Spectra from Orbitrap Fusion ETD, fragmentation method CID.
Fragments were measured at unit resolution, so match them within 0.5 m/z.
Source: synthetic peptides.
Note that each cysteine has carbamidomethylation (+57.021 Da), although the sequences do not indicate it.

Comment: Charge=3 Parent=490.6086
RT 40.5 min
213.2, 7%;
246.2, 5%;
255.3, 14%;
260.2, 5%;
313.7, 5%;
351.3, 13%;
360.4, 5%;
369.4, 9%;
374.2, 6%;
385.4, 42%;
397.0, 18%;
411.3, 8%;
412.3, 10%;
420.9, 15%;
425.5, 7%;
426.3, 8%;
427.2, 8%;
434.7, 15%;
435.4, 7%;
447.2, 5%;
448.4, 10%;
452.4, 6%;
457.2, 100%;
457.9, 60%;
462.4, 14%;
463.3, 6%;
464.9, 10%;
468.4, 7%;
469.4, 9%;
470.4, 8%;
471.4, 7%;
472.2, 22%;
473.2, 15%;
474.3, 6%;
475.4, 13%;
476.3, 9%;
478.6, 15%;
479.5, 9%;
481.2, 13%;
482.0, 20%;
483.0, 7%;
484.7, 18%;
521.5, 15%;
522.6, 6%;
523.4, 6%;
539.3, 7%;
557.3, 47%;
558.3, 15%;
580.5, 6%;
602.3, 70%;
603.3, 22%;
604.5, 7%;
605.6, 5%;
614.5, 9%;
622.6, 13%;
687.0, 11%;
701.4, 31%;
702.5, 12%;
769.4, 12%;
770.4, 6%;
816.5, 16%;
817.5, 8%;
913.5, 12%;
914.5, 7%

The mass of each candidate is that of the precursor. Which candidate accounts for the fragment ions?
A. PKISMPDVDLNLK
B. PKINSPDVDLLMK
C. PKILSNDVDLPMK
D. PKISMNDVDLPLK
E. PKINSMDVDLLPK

The answer is A, PKISMPDVDLNLK.

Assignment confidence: confident, 99%
Fragment ions: y2 (260.2), y3 (374.2), y5 (602.3), y6 (701.4), y6++ (351.3), y7 (816.5), y8 (913.5), y8++ (457.2), y12++ (687.0), b4 (426.3), b5 (557.3), b7 (769.4), b7++ (385.4), b8++ (434.7), y8-H2O++ (448.4), b5-H2O (539.3), precursor-H2O+++ (484.7), b5 13C (558.3), y5 13C (603.3), y6 13C (702.5), b7 13C (770.4), y7 13C (817.5), y8 13C (914.5)